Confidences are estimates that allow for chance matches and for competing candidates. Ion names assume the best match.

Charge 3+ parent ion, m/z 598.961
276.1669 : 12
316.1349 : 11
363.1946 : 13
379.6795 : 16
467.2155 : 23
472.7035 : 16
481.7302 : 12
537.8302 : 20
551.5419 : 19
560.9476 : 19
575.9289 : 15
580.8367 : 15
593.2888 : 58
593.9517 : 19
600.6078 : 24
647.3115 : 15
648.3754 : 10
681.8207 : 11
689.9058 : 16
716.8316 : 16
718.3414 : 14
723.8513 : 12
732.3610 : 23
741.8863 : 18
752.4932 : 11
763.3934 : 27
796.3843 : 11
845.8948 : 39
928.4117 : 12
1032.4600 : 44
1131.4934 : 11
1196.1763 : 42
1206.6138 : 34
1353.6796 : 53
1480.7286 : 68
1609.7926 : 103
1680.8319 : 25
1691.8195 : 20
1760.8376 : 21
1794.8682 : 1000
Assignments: 276.1669 [y2] | 363.1946 [y3] | 472.7035 [b8-17(2+)] | 593.2888 [parent-17(3+)] | 648.3754 [y5] | 716.8316 [b12(2+)] | 718.3414 [b6] | 732.3610 [y12-17(2+)] | 763.3934 [y6] | 796.3843 [y13-18(2+)] | 1032.4600 [b9] | 1480.7286 [y12] | 1609.7926 [y13] | 1680.8319 [y14]
Putative peptide: NAEQFKDQADK[+86.0368]ASTR
Est. probability: 0.90
Close rivals: nothing close
Mods: hydroxyisobutyrylation on K11
Chemical formula: C74H119N23O29
Theoretical neutral mass: 1793.8544 Da
Explained intensity: 23%
Bond coverage: 8 of 14
Measured neutral mass: 1793.861 Da
Residues the ladder does not order: Q4-K6, D7-A9, K11-A12, T14-R15

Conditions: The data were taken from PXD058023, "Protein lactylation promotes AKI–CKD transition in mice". Source organism: Mus musculus. Sample details: material: kidney. The protease used was trypsin. Instrument for these spectra: timsTOF Pro. Where isotope peaks gave a fragment's charge, it was converted to its singly charged m/z.